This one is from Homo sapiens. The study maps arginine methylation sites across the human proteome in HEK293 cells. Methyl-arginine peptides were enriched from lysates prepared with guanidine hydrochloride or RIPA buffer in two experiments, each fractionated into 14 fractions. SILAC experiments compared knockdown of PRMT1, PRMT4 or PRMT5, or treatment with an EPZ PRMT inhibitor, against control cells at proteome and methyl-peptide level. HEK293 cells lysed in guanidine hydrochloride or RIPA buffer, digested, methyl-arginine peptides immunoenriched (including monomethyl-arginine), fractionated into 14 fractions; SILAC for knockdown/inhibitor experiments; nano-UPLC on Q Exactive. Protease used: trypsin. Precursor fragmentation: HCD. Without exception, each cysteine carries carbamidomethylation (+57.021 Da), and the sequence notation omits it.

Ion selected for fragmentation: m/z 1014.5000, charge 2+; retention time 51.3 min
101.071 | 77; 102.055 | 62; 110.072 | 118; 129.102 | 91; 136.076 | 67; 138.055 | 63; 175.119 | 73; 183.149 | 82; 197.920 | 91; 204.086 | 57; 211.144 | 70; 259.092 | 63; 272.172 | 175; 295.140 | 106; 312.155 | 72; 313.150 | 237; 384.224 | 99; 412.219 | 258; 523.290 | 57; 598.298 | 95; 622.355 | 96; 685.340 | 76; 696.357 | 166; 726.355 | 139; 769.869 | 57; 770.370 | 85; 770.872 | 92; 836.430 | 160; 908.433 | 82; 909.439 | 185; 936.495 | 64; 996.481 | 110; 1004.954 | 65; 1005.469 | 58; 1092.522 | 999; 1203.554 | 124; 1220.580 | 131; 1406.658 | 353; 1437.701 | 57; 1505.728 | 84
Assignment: PLPSQVWQPSPDTWHPR
ID confidence: 90%
Not ruled out: none
Chemical formula: C94H134N26O25
Calculated mass: 2027.0013 Da
Protein: Centrosomal protein of 85 kDa (CEP85, Q6P2H3)
Residues: 261-277
Organism: Homo sapiens
Assigned peaks: y9 at 1092.522, y11 at 1406.658, internal PSQV at 412.219, internal PSQ at 313.150, y15++ at 909.439, y2 at 272.172, y5 at 696.357, internal PSQVWQ at 726.355, y10 at 1220.580, y10-NH3 at 1203.554, imm(H) at 110.072, internal PSQ-H2O at 295.140, b6 at 622.355, internal PSQVW at 598.298, y12 at 1505.728, y7 at 908.433, a2 at 183.149, imm(Q) at 101.071, y1 at 175.119, b2 at 211.144, b8 at 936.495, b5 at 523.290